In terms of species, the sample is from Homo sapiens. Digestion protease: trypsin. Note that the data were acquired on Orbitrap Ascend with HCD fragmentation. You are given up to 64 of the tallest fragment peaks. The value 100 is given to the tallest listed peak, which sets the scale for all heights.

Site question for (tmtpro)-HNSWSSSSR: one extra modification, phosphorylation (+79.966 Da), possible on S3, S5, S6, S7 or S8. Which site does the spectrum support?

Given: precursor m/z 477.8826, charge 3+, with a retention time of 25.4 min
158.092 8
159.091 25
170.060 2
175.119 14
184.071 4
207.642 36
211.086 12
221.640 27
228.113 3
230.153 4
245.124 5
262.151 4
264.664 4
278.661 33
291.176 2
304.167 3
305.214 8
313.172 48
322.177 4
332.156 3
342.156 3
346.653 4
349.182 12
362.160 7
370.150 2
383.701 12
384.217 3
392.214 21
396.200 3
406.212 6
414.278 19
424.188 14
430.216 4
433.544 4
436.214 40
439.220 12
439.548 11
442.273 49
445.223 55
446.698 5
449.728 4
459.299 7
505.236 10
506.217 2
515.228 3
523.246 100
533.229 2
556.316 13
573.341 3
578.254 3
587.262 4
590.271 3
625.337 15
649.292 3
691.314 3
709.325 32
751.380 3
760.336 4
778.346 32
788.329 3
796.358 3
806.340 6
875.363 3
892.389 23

S3, not S5, is consistent with b3 2+ at 362.160, y5 at 523.246 and y6 at 709.325. The site that agrees with y4 at 436.214, y5 at 523.246 and y6 at 709.325 is S3 and not S6. The observation of y4 at 436.214, y5 at 523.246 and y6 at 709.325 is consistent with S3 and inconsistent with S7. S3 is the modified position, so the peptide reads (tmtpro)-HNS(ph)WSSSSR.

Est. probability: 99%
Assigned peaks:
175.119,y1
262.151,y2
349.182,y3
436.214,y4
523.246,y5
709.325,y6
442.273,b1
221.640,b1 2+
556.316,b2
278.661,b2 2+
362.160,b3 2+
158.092,y1-NH3
245.124,y2-NH3
332.156,y3-NH3
505.236,y5-H2O
506.217,y5-NH3
691.314,y6-H2O
346.653,y6-NH3 2+
778.346,y7-H3PO4
892.389,y8-H3PO4
446.698,y8-H3PO4 2+
625.337,b3-H3PO4
313.172,b3-H3PO4 2+
406.212,b4-H3PO4 2+
449.728,b5-H3PO4 2+
533.229,b6-H2O 2+
414.278,a1
445.223,prec-H3PO4 3+
159.091,imm. W
305.214,whole tag